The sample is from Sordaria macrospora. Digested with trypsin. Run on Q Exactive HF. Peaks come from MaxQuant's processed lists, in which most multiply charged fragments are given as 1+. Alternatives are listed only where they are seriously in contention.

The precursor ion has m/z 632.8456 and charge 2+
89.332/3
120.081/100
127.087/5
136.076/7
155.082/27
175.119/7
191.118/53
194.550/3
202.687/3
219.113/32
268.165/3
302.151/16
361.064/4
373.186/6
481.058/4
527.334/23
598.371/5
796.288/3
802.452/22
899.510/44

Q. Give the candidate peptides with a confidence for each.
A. {"AFFPGFAPALAR": "high"}

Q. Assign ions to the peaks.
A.
175.119 → y1
527.334 → y5
598.371 → y6
802.452 → y8
899.510 → y9
219.113 → b2
191.118 → a2
127.087 → int PG-CO
155.082 → int PG
302.151 → int FPG
373.186 → int PGFA
120.081 → imm F